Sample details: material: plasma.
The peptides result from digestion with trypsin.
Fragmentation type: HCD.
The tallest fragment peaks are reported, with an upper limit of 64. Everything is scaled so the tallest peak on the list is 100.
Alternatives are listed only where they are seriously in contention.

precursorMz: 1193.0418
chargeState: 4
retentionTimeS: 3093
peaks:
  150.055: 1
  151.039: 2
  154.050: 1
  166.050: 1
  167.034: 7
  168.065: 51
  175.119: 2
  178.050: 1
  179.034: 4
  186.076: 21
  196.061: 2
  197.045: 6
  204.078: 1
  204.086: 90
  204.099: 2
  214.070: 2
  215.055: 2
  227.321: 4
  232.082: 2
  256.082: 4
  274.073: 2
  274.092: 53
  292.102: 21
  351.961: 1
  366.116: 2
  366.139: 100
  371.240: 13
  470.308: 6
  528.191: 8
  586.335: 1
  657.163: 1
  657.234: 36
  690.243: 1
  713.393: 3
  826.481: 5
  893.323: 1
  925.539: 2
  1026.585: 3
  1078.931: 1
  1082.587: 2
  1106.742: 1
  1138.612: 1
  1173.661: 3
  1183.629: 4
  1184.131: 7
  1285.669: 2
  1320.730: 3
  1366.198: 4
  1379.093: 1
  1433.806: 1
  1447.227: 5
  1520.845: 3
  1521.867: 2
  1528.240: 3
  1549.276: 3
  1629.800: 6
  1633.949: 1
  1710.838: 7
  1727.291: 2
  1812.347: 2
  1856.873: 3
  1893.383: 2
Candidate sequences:
- VSNQTLSLFFTVLQDVPVR plus an N-glycan near 2604 Da; its composition is open, taking the precursor as the M+2 isotope peak | fairly confident
Peaks accounted for: 168.07 [ox HexNAc-2H2O], 175.12 [y1], 186.08 [ox HexNAc-H2O], 204.09 [ox HexNAc], 366.14 [ox HexHexNAc], 371.24 [y3], 470.31 [y4], 528.19 [ox Hex2HexNAc], 713.39 [y6], 826.48 [y7], 925.54 [y8], 1026.59 [y9], 1173.66 [y10], 1183.63 [Y1^2], 1184.13 [Y1^2 isotope], 1320.73 [y11], 1366.20 [Y3^2], 1433.81 [y12], 1447.23 [Y4^2], 1520.85 [y13], 1528.24 [Y5^2]